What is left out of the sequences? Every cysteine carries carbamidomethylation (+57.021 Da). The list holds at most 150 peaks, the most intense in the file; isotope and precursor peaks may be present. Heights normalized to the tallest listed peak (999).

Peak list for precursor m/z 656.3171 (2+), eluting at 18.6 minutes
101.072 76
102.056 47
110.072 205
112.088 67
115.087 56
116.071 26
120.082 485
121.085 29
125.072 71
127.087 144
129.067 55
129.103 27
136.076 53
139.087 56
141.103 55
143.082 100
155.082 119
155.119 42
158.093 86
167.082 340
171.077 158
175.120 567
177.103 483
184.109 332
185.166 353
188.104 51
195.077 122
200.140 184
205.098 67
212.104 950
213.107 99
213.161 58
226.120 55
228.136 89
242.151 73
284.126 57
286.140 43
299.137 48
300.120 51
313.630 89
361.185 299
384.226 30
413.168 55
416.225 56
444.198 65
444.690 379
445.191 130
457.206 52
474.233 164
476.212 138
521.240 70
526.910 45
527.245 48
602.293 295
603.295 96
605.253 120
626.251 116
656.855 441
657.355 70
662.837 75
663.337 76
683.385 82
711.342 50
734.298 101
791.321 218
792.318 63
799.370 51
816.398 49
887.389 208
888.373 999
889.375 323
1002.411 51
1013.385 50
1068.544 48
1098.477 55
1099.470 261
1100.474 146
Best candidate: LVPNPGQ(deam)EDADR, 99%
Elemental formula: C54H86N16O22; Mass error: +7.2 ppm; Backbone bonds with an ion: 9 of 11; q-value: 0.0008; Protein: Cartilage oligomeric matrix protein (COMP, P49747); Protein positions: 486-497; Taxon: Homo sapiens; Order taken from the database: L1-V2, A10-D11
Identified fragments:
m/z 888.373: y8
m/z 175.120: y1
m/z 444.690: y8^2
m/z 185.166: a2
m/z 889.375: y8 13C
m/z 361.185: y3
m/z 1099.470: y10
m/z 791.321: y7
m/z 1100.474: y10 13C
m/z 476.212: y4
m/z 445.191: y8^2 13C
m/z 605.253: y5
m/z 734.298: y6
m/z 158.093: y1-17
m/z 112.088: imm(R-17)
m/z 792.318: y7 13C
m/z 213.161: b2
m/z 284.126: int. PGQ(deam)
m/z 413.168: int. PGQ(deam)E
m/z 1002.411: y9
m/z 102.056: imm(E)

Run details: Origin (species): Homo sapiens. Experimental condition: material: articular cartilage; extract: deep zone. Enzymatic digestion was performed using trypsin. Run on Q Exactive.